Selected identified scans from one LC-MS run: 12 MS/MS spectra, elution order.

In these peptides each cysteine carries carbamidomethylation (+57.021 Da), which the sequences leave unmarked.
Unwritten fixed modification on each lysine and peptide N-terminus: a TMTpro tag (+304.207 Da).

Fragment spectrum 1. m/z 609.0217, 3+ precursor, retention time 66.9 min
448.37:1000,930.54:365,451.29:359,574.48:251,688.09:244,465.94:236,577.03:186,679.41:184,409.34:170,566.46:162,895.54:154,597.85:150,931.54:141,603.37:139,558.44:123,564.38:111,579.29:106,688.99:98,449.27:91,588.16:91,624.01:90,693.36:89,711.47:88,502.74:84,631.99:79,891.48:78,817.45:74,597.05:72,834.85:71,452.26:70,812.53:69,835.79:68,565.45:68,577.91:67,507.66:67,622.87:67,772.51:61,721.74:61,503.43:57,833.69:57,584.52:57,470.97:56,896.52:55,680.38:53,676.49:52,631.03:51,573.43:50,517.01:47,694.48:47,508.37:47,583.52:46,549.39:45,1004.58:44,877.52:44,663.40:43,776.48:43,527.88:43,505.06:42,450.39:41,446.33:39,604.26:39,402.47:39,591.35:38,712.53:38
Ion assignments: y1 +K = 451.29 | y2 +Q = 579.29 | y3 +N = 693.36 | b3 +NML = 663.40 | b4 +L = 776.48 | b5 +D = 891.48 | b6 +L = 1004.58 | b6++ = 502.74 | b8++ +QN = 624.01 | b9++ +Q = 688.09 | y1 iso1 = 452.26 | y3 iso1 = 694.48
Proposed sequence: NMLLDLQNQK, probability 90%

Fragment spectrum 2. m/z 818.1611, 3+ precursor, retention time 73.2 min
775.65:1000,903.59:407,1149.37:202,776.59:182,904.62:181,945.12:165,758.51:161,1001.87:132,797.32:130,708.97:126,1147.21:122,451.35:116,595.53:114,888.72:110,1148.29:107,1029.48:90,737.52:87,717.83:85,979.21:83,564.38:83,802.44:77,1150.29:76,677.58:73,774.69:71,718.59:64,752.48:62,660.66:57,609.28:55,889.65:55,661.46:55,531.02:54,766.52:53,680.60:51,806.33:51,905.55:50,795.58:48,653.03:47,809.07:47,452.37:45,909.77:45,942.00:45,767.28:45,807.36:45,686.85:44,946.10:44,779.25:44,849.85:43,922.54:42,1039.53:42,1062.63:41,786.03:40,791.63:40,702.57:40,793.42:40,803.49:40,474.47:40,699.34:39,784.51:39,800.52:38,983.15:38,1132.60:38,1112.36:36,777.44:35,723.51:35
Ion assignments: y1 +K = 451.35 | y2 +L = 564.38 | y3 +L = 677.58 | y5 +PE = 903.59 | y7 +ND = 1132.60 | b1 +K = 737.52 | b5++ = 595.53 | b7++ +MN = 717.83 | b8++ +D = 775.65 | b10++ +PE = 888.72 | b11++ +L = 945.12 | b12++ +L = 1001.87 | b7-H2O++ = 708.97 | y5 iso1 = 904.62
Proposed sequence: KPLLEMNDPELLK, probability 99%

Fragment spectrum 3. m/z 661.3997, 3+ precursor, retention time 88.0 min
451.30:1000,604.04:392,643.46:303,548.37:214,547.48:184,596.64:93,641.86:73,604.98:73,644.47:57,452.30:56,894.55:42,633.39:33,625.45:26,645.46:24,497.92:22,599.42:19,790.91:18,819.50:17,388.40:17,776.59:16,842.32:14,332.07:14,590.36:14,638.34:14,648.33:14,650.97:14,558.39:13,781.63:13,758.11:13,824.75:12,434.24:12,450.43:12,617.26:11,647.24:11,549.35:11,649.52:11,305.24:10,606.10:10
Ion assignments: y1 +K = 451.30 | b6++ = 497.92 | b7++ +V = 547.48 | b8++ +L = 604.04 | y2-H2O = 548.37 | y1 iso1 = 452.30 | y2-H2O iso1 = 549.35
Proposed sequence: VNFTVEVLLPDK, probability 90%

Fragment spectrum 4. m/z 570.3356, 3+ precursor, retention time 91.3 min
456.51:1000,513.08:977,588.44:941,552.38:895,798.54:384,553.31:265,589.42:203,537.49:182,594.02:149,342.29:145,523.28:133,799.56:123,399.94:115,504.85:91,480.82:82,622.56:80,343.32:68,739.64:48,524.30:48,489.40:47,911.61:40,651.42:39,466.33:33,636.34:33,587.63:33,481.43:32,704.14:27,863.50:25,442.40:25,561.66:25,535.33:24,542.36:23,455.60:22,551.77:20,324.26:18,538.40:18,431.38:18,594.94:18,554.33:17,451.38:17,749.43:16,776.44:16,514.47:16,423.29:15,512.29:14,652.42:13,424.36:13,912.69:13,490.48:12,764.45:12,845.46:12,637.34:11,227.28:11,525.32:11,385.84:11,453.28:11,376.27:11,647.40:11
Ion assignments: y4 = 466.33 | y5 +G = 523.28 | y6 +L = 636.34 | b6++ = 480.82 | b7++ +L = 537.49 | b8++ +L = 594.02 | b9++ +G = 622.56 | b10++ +Y = 704.14 | b11++ +A = 739.64 | y5 iso1 = 524.30 | y6 iso1 = 637.34
Proposed sequence: VSELQVLLGYAGR, probability 90%

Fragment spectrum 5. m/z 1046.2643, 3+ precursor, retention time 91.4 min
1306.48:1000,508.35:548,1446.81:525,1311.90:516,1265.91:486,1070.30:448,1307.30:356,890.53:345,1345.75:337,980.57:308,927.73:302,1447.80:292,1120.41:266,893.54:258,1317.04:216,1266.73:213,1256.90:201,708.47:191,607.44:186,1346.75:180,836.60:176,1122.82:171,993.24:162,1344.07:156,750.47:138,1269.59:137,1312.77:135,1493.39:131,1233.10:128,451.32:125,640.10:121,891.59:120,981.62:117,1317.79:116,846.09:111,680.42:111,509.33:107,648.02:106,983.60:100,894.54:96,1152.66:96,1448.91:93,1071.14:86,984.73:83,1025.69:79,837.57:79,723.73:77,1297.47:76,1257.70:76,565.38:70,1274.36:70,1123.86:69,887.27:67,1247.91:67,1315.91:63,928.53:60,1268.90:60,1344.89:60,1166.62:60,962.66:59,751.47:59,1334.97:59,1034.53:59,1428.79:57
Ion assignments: y1 +K = 451.32 | y2 +G = 508.35 | y3 +V = 607.44 | y4 +T = 708.47 | y6 +GQ = 893.54 | y7 +S = 980.57 | y9 +TA = 1152.66 | y15++ = 846.09 | b2 +FL = 565.38 | b3 +D = 680.42 | b5 +PL = 890.53 | b10 = 1345.75 | b11 +T = 1446.81 | b17++ = 993.24 | b20++ +TAS = 1122.82 | b23++ +GQT = 1265.91 | b25++ +VG = 1344.07 | y7-H2O = 962.66 | b11-H2O = 1428.79 | b16-H2O++ = 927.73 | b19-H2O++ = 1070.30 | b23-H2O++ = 1256.90 | b24-H2O++ = 1306.48 | a10 = 1317.79 | y5 or b14++ = 836.60 | y2 iso1 = 509.33 | b5 iso1 = 891.59 | y6 iso1 = 894.54 | b10 iso1 = 1346.75 | b11 iso1 = 1447.80
Proposed sequence: FLDPLPTSGITPGATVLTASGQTVGK, probability 99%

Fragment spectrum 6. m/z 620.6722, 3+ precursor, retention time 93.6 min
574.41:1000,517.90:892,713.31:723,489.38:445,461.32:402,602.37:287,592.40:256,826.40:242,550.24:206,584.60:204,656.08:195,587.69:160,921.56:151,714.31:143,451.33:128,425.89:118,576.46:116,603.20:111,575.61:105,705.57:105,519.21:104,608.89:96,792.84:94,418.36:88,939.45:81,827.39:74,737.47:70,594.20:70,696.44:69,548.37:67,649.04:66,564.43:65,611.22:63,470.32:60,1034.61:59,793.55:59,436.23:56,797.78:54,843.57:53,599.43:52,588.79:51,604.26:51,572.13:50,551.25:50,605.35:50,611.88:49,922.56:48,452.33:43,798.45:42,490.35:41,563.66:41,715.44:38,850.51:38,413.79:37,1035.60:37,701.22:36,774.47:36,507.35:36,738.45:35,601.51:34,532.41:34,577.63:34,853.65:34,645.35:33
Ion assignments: y3 +CTR = 436.23 | y4 +N = 550.24 | y5 +Y = 713.31 | y6 +L = 826.40 | y6++ = 413.79 | y7 +I = 939.45 | y7++ = 470.32 | b4 = 737.47 | b5 +L = 850.51 | b5++ = 425.89 | b6 +A = 921.56 | b6++ = 461.32 | b7 +I = 1034.61 | b7++ = 517.90 | b8++ +L = 574.41 | b9++ +Y = 656.08 | b11++ +NC = 792.84 | y5 iso1 = 714.31 | b4 iso1 = 738.45 | y6 iso1 = 827.39 | b6 iso1 = 922.56 | b7 iso1 = 1035.60
Proposed sequence: VFGELAILYNCTR, probability 99%

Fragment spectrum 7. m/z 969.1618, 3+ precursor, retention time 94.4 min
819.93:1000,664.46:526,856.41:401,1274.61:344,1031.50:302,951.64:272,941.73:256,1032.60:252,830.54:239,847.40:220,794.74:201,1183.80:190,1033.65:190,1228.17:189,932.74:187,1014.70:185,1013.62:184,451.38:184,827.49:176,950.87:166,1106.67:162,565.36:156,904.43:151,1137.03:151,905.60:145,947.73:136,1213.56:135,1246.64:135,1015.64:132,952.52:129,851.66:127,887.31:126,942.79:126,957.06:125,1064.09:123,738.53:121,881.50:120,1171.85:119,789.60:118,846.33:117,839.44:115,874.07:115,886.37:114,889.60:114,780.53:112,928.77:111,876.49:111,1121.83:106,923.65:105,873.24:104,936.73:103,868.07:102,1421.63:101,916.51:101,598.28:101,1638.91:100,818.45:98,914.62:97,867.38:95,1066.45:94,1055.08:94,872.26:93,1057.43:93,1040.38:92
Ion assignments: y1 +K = 451.38 | y2 +N = 565.36 | y4 +DF = 827.49 | y6 +GF = 1031.50 | y8 +SQ = 1246.64 | y11++ +FLA = 789.60 | b4 = 839.44 | b8 = 1213.56 | b10++ +DF = 738.53 | b12++ +LA = 830.54 | b13++ +S = 874.07 | b16++ +QGF = 1040.38 | b6 or y6-H2O = 1013.62 | y6 iso1 = 1032.60
Proposed sequence: FVCQSSSIDFLASQGFDFNK, probability 90%

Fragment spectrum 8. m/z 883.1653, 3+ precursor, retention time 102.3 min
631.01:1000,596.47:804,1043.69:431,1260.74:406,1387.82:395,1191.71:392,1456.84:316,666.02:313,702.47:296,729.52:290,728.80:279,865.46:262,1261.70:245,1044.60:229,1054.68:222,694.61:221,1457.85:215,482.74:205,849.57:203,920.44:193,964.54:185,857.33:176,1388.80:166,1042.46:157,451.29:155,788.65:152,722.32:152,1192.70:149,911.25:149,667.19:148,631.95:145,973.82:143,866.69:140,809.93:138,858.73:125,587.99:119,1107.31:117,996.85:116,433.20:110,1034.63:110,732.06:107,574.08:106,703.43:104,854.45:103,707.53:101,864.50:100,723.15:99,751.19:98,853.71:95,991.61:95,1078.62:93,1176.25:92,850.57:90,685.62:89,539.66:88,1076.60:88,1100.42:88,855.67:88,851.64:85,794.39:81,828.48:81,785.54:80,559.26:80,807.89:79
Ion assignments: y6 = 702.47 | y7 +F = 849.57 | y8 +A = 920.44 | y10 +GV = 1076.60 | y12 +PS = 1260.74 | y12++ = 631.01 | y14 +PV = 1456.84 | y14++ = 728.80 | y15++ +L = 785.54 | b5 = 794.39 | b6 +A = 865.46 | b7 +V = 964.54 | b8 +N = 1078.62 | b9 +L = 1191.71 | b9++ = 596.47 | b11 +PV = 1387.82 | b11++ = 694.61 | b15++ = 864.50 | b17++ +AF = 973.82 | b20++ +PAV = 1107.31 | y6 iso1 = 703.43 | y7 iso1 = 850.57 | b9 iso1 = 1192.70 | y12 iso1 = 1261.70 | b11 iso1 = 1388.80 | y14 iso1 = 1457.85
Proposed sequence: DTSSVAVNLPVPSGVAFPAVFLR, probability 90%

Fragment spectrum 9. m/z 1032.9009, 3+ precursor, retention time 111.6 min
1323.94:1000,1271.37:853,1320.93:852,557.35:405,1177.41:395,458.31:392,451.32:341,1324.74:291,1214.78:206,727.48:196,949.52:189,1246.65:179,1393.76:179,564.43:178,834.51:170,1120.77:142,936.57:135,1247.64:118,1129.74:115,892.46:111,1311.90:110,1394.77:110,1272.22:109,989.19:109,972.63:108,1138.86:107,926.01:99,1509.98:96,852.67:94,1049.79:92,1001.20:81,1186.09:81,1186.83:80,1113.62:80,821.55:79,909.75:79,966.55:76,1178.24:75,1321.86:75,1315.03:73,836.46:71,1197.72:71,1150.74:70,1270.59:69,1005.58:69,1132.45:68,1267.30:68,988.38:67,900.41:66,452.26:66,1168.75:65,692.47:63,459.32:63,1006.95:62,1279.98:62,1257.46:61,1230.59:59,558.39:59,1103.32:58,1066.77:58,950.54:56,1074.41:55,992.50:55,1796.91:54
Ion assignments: y1 +K = 451.32 | y2 +I = 564.43 | y3 +Q = 692.47 | y4 +E = 821.55 | y5 +A = 892.46 | y6 +L = 1005.58 | y12++ = 852.67 | y13++ +F = 926.01 | b6 = 834.51 | b7 +D = 949.52 | b10 +PSL = 1246.65 | b11 +F = 1393.76 | b16++ = 966.55 | b18++ +CL = 1103.32 | b19++ +A = 1138.86 | b21++ +EQ = 1267.30 | b22++ +I = 1323.94 | b19-H2O++ = 1129.74 | y1 iso1 = 452.26 | b7 iso1 = 950.54 | b10 iso1 = 1247.64 | b11 iso1 = 1394.77
Proposed sequence: SSQGAVDPSLFPSQILCLAEQIK, probability 90%

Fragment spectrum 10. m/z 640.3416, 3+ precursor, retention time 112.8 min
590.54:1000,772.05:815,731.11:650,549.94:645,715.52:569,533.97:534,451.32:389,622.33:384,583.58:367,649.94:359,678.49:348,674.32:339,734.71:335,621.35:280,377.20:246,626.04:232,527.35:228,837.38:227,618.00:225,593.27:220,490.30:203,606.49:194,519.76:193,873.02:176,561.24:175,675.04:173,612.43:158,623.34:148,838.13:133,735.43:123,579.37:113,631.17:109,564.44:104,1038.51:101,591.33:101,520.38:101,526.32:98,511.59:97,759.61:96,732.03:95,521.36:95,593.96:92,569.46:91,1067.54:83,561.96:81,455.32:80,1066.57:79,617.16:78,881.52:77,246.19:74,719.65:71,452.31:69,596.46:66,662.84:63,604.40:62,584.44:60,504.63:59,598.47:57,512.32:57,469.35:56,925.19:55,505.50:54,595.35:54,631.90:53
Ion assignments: y2 +AR = 246.19 | y3 +M = 377.20 | y4 +L = 490.30 | y5 +M = 621.35 | y7 +FI = 881.52 | b6 = 1038.51 | b6++ = 519.76 | b7++ +F = 593.27 | b8++ +I = 649.94 | b9++ +M = 715.52 | b10++ +L = 772.05 | b11++ +M = 837.38 | b12++ +A = 873.02 | y5-NH3 = 604.40
Proposed sequence: QLSFEEFIMLMAR, probability 90%

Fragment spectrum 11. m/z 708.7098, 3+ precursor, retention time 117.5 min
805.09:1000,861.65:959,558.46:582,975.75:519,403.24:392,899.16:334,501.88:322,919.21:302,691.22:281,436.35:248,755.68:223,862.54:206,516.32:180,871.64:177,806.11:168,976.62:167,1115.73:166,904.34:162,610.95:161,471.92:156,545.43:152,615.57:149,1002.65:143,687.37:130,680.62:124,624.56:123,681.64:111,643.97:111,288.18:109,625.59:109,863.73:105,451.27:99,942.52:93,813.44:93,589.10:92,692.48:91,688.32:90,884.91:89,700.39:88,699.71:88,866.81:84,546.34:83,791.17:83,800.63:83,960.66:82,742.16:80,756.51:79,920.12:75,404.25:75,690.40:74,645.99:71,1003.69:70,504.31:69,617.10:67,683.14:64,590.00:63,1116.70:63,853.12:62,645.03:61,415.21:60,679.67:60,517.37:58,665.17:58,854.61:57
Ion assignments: y2 +IR = 288.18 | y3 +D = 403.24 | y4 +L = 516.32 | y5 +V = 615.57 | y7 +CE = 904.34 | b2 +AQ = 504.31 | b4 +PV = 700.39 | b5 +I = 813.44 | b6 +E = 942.52 | b7++ +F = 545.43 | b8++ +M = 610.95 | b9++ +C = 691.22 | b10++ +E = 755.68 | b11++ +V = 805.09 | b12++ +L = 861.65 | b13++ +D = 919.21 | b14++ +I = 975.75 | y3 iso1 = 404.25 | y4 iso1 = 517.37
Proposed sequence: AQPVIEFMCEVLDIR, probability 90%

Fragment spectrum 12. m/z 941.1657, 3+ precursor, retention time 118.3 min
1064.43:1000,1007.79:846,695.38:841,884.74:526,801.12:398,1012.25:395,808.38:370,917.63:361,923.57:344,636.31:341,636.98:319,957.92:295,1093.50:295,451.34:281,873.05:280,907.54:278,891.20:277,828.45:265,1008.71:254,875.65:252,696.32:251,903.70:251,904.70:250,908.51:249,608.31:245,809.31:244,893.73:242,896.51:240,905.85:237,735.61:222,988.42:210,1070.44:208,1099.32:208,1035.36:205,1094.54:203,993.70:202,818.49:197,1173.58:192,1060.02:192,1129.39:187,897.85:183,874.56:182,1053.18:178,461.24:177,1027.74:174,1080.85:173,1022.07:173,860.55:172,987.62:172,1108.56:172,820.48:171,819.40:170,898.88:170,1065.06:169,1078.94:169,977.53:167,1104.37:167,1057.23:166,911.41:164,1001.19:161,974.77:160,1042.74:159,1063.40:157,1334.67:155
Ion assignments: y4 = 461.24 | y5 +F = 608.31 | y6 +S = 695.38 | y7 +L = 808.38 | y8 +V = 907.54 | y10 +GE = 1093.50 | y12 +IQ = 1334.67 | y18++ = 974.77 | b5 = 874.56 | b6 +L = 987.62 | b12++ = 801.12 | b14++ +QG = 893.73 | b16++ +EV = 1007.79 | b17++ +L = 1064.43 | b11-H2O++ = 735.61 | b14-H2O++ = 884.74 | y6 iso1 = 696.32 | y7 iso1 = 809.31 | y10 iso1 = 1094.54
Proposed sequence: AVWNVLGNLSEIQGEVLSFDGNR, probability 90%

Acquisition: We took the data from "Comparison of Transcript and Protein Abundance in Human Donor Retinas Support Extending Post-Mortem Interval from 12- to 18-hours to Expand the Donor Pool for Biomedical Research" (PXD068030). The origin of the sample is Homo sapiens. The study tested whether extending the post-mortem interval from 12 to 18 hours changes transcript and protein abundance in human donor retinas. Paired eyes from 7 donors were used: the right eye retina was preserved at 12 hours and the left eye at 18 hours. Proteins were measured by TMTpro 16-plex quantitative proteomics, with all samples in one multiplex split into high-pH fractions. Experimental condition: material: retina (macular punch inferior to fovea); mixed in multiplex: post-mortem interval 12 h and 18 h, 7 donors; fraction: high pH fraction 32% acetonitrile. enzyme=trypsin. Fragmentation: CID; instrument: Orbitrap Eclipse. Fragment masses are of low resolution, good to about 0.5 m/z.